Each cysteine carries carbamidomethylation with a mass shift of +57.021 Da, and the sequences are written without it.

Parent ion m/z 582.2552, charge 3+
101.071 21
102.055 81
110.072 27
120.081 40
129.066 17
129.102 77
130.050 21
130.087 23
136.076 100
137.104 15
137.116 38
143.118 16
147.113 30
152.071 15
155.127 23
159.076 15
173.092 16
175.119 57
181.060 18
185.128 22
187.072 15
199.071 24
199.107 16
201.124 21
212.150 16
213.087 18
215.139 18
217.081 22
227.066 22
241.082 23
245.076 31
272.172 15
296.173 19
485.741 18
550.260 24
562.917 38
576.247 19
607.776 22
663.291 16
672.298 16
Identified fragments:
101.07  a(1)
102.06  Imm-E
136.08  Imm-Y
175.12  y(1)
227.07  b(2)-NH3
272.17  y(2)
296.17  y(4)++
485.74  y(7)++
550.26  y(8)++
576.25  parent-H2O+++
607.78  y(9)++
663.29  y(10)-H2O++
672.30  y(10)++
Hits:
  QN(+0.98)GTEDESYEYRPR (fairly high)
Modified residues: deamidation on N2 | Calculated monoisotopic mass: 1743.7336 Da | Precursor mass error: +5.8 ppm | Intensity explained: 40% | Protein: Protein furry homolog-like (FRYL, O94915) | Location: 85-98 | Protein's organism: Homo sapiens

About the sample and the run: The sample was sourced from Homo sapiens. Conditions of this sample: material: breast tumour tissue (FFPE) spiked with super-SILAC mix. Proteins were digested with trypsin. Fragmentation used: HCD.